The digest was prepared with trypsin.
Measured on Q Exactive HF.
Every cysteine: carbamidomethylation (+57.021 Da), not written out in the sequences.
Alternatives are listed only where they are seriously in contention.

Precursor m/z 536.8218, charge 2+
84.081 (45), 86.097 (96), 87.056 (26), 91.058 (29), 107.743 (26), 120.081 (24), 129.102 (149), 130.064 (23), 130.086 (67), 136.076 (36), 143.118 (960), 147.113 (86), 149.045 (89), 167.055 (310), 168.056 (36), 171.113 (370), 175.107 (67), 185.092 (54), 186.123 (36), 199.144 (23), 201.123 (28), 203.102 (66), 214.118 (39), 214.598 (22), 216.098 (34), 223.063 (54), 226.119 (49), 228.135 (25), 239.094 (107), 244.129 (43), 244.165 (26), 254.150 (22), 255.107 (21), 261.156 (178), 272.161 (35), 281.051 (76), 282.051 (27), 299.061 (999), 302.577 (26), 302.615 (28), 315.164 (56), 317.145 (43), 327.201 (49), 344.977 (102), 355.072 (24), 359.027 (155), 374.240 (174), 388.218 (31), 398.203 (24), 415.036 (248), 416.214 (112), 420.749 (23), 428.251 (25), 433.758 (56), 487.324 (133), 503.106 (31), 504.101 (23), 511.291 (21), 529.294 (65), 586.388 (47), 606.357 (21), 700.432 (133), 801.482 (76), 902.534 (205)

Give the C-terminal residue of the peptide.
Lysine, symbol K.

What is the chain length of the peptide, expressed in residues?
10 residues.

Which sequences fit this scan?
AVTTNVILNK 99%

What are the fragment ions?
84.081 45 immonium K-17
86.097 96 immonium L/I
87.056 26 immonium N
91.058 29 unknown
107.743 26 unknown
120.081 24 unknown
129.102 149 y1-18
130.064 23 unknown
130.086 67 y1-17
136.076 36 unknown
143.118 960 a2
147.113 86 y1
149.045 89 unknown
167.055 310 unknown
168.056 36 unknown
171.113 370 b2
175.107 67 TT-28 internal
185.092 54 TT-18 internal
186.123 36 NV-28 internal
199.144 23 unknown
201.123 28 VT internal
203.102 66 TT internal
214.118 39 NV internal
214.598 22 unknown
216.098 34 TN internal
223.063 54 unknown
226.119 49 unknown
228.135 25 LN internal
239.094 107 unknown
244.129 43 y2-17
244.165 26 a3
254.150 22 b3-18
255.107 21 unknown
261.156 178 y2
272.161 35 b3
281.051 76 unknown
282.051 27 unknown
299.061 999 unknown
302.577 26 unknown
302.615 28 unknown
315.164 56 TNV internal
317.145 43 TTN internal
327.201 49 NVI internal
344.977 102 unknown
355.072 24 unknown
359.027 155 unknown
374.240 174 y3
388.218 31 unknown
398.203 24 unknown
415.036 248 unknown
416.214 112 VTTN internal
420.749 23 unknown
428.251 25 TNVI internal
433.758 56 unknown
487.324 133 y4
503.106 31 unknown
504.101 23 unknown
511.291 21 unknown
529.294 65 unknown
586.388 47 y5
606.357 21 unknown
700.432 133 y6
801.482 76 y7
902.534 205 y8

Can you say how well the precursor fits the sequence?
By calculation the m/z is 536.8217, which means an error of +0.2 ppm.

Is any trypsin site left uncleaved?
It has none.

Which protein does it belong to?
Amine oxidase domain-containing protein (ASPBRDRAFT_38309, A0A1L9UWC2), residues 212 to 221.